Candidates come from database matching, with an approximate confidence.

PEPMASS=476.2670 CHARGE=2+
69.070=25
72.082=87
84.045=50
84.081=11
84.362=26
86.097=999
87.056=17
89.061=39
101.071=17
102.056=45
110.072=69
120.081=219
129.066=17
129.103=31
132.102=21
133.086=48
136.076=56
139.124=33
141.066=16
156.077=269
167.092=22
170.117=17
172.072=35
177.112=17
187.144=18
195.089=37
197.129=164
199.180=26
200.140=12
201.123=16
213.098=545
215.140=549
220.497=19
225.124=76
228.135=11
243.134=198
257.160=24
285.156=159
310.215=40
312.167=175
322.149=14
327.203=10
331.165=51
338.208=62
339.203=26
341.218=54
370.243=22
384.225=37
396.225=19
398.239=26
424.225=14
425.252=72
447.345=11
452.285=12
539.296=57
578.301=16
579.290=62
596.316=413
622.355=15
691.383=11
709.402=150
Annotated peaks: 72.082 [immonium V], 84.045 [immonium E-H2O], 86.097 [immonium L/I], 87.056 [immonium N], 102.056 [a1], 110.072 [immonium H], 156.077 [y1], 172.072 [int GN], 195.089 [y2-H2O], 200.140 [int NL-CO], 213.098 [y2], 215.140 [a2], 225.124 [b2-H2O], 228.135 [int NL], 243.134 [b2], 285.156 [int IGN], 312.167 [y3], 327.203 [int NLV], 338.208 [b3-H2O], 384.225 [int GNLV], 398.239 [int LIGN], 425.252 [y4], 539.296 [y5], 579.290 [y6-NH3], 596.316 [y6], 622.355 [b6-H2O], 709.402 [y7]
Peptide: ELIGNLVGH (confidence 99%)
Modifications: none
Elemental formula: C42H70N12O13
Monoisotopic mass: 950.5185 Da
Precursor mass error: +1.0 ppm
Bonds covered: 7 of 8
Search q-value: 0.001
Protein match: Derlin-1 (DERL1, Q9BUN8)
Position in protein: 173-181
Neutral mass: 950.519 Da
Residues the ladder does not order: E1-L2

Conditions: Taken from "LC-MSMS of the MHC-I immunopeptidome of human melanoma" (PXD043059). In terms of species, the sample is from Homo sapiens. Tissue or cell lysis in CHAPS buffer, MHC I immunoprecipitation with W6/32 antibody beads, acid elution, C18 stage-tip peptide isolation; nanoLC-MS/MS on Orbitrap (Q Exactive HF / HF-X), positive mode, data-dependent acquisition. Experimental condition: extract: MHC class I immunoprecipitated peptides. No protease digestion was performed before the peptides were measured.